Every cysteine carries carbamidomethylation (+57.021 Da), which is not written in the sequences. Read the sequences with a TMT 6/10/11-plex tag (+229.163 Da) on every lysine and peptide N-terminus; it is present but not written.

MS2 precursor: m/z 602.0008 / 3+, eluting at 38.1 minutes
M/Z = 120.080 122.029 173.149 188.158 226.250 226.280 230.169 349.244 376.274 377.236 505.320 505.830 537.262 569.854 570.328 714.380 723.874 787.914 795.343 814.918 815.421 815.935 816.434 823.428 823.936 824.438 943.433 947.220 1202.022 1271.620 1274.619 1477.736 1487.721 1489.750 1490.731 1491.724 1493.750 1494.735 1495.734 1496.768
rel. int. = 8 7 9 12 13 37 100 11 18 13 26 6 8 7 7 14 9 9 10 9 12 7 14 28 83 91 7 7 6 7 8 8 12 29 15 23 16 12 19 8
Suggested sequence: FCEEFKEK
Confidence in the match: high
Modifications: only the fixed ones; Matched intensity: 29%; Bonds covered: 6 of 7; Protein: Exportin-5 (XPO5, Q9HAV4); Protein's organism: Homo sapiens; Observed mass: 1802.981 Da; Order not shown by the fragments: F5-K6
Ions assigned:
120.080 Imm-F
230.169 whole tag
349.244 a1
376.274 y1
377.236 b1
505.320 y2
537.262 b2
569.854 y5(2+)
714.380 y7(2+)
795.343 b4

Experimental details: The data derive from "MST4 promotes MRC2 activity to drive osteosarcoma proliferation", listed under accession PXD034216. The sample under study is from Homo sapiens. Cell pellets lysed in SDT buffer, FASP trypsin digestion, TMT 6-plex labelling, high-pH reverse-phase fractionation, nanoLC C18 separation, Orbitrap data-dependent top10 HCD acquisition in positive mode. Conditions of this sample: strain: SaOS-2; material: osteosarcoma cells; tmt mix: MST4 overexpression and empty vector control, three replicates each. Digestion: trypsin. MS2 spectra: HCD, acquired on Orbitrap Fusion.